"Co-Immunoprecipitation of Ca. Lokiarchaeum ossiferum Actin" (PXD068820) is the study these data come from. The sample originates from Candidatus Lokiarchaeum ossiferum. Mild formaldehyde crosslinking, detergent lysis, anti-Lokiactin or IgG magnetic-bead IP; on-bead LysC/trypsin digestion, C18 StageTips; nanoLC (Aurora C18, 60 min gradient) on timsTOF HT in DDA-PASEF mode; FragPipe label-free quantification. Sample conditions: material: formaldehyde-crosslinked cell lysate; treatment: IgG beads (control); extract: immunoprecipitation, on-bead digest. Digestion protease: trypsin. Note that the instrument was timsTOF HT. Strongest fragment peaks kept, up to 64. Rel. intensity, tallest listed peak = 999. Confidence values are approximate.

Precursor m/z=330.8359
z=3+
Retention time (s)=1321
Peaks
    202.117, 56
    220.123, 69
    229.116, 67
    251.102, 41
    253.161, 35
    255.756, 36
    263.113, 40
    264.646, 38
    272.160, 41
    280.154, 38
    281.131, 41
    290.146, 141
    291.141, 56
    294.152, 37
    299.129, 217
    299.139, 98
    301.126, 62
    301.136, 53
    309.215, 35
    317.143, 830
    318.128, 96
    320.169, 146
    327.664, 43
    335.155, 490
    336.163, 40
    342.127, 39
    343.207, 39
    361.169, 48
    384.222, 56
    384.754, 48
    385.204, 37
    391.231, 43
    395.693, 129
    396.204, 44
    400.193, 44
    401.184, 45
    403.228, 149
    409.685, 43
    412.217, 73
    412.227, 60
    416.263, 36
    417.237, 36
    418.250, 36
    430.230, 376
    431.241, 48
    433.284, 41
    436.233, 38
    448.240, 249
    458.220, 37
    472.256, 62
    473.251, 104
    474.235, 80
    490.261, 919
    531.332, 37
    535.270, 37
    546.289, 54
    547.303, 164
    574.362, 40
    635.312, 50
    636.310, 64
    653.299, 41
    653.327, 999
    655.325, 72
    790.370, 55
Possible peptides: {"TVHYSLDR": 0.98}
Molecular formula: C43H67N13O14
Precursor mass error: -7.2 ppm
Intensity explained: 38%
Bond coverage: 5 of 7
Neutral mass: 989.486 Da
Residues the ladder does not order: T1-V2, D7-R8
Assignments: y_3 2+ at 202.117, y_2 at 290.146, b_3-H2O at 320.169, y_6 2+ at 395.693, y_3 at 403.228, y_7-H2O 2+ at 436.233, y_4-H2O at 472.256, y_4 at 490.261, y_5-H2O at 635.312, y_5-NH3 at 636.310, y_5 at 653.327, y_6 at 790.370